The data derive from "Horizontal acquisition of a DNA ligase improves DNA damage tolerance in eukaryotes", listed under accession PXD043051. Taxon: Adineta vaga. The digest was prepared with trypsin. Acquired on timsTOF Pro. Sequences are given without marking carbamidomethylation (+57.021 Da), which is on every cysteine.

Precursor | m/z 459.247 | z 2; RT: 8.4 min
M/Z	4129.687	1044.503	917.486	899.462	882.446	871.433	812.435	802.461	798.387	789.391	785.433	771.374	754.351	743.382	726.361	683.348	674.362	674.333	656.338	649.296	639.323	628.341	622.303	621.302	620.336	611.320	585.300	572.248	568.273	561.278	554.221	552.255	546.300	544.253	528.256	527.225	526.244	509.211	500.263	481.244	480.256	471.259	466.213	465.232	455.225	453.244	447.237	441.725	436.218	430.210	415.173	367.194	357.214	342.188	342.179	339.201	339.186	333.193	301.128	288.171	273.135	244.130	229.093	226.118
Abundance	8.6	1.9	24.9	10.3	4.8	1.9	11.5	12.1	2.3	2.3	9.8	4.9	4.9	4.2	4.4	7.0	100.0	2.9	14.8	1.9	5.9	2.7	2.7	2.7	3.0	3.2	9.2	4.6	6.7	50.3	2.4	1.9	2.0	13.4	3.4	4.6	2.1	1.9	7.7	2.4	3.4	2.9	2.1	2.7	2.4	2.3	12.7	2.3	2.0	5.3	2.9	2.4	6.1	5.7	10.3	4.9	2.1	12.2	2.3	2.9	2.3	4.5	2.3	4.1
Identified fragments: y5 at 674.362; y4 at 561.278; prec at 917.486; y4-NH3 at 544.253; y3 at 447.237; y2 at 333.193; y6 at 802.461; internal LNN at 342.179; y6-NH3 at 785.433; b5 at 585.300; b5-NH3 at 568.273; b3 at 357.214; y3-NH3 at 430.210; b6-NH3 at 754.351; b6 at 771.374; b3-H2O at 339.201; b2 at 244.130; a6 at 743.382; b2-H2O at 226.118; internal LNNW at 528.256; internal NNW at 415.173; b4 at 471.259; internal NW at 301.128; internal NN at 229.093; b4-H2O at 453.244; internal NW-CO at 273.135
Match: DKLNNWK
Chance of being right: 99%
Could also be: none
Calculated monoisotopic mass: 916.4767 Da
Backbone bonds with an ion: 6 of 6
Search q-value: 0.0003
Observed mass: 916.479 Da